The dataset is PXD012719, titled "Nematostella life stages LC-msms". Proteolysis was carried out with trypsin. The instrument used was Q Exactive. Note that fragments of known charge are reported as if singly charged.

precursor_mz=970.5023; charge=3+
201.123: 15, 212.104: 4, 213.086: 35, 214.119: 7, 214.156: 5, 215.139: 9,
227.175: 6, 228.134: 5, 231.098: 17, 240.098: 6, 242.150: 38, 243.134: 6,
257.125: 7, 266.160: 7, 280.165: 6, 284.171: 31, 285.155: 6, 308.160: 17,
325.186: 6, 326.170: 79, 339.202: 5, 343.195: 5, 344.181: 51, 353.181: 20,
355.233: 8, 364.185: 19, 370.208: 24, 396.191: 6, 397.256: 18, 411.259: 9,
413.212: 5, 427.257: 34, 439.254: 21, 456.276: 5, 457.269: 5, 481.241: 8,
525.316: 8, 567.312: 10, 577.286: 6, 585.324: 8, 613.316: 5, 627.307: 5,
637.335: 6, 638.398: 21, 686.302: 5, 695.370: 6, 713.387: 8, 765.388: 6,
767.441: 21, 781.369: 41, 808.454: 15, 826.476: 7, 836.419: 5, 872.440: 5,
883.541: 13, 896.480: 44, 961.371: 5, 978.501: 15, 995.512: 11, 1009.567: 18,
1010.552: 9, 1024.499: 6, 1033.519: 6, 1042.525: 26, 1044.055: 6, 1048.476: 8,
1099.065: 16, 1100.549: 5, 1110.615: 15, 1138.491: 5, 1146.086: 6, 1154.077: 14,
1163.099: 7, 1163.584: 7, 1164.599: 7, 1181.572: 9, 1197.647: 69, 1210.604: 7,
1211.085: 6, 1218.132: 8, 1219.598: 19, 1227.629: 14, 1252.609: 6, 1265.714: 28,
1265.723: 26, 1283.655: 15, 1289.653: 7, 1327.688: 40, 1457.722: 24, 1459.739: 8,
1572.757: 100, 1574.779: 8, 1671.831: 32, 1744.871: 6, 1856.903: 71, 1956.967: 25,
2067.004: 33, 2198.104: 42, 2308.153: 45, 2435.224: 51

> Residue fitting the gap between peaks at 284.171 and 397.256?
A residue mass of 113.084, that of leucine or isoleucine (L/I), matches the observed gap of 113.085.

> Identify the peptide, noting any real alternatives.
  ETLLQQLQVNAVDMESTLEELQIHK	99%

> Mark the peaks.
y13: 1572.757
b3-H2O: 326.170
y16: 1856.903
y10: 1197.647
b3: 344.181
y21-H2O: 2435.224
y20-NH3: 2308.153
y7: 896.480
int. LQ: 242.150
b2-H2O: 213.086
y18-NH3: 2067.004
y14: 1671.831
y2: 284.171
y18²⁺: 1042.525
y12: 1457.722
int. LQQ: 370.208
b4-H2O: 439.254
y5: 638.398
y6: 767.441
y3: 397.256
y8: 1009.567
b2: 231.098
y19²⁺: 1099.065
b7-H2O: 808.454
y17²⁺: 978.501
y9: 1110.615
y22²⁺: 1283.655
y20-H2O²⁺: 1154.077
b5-H2O: 567.312
int. TL: 215.139
y4: 525.316
int. LLQ: 355.233
b6: 713.387
b5: 585.324
y21-H2O²⁺: 1218.132
y2-H2O: 266.160
int. VN: 214.119
b7: 826.476
int. QQ: 257.125
y20²⁺: 1163.099
y18-H2O²⁺: 1033.519
b6-H2O: 695.370
int. LL: 227.175
int. LE: 243.134
int. VNA: 285.155
b4: 457.269
int. QV: 228.134
int. LQ-CO: 214.156
int. QVNA: 413.212
y14²⁺: 836.419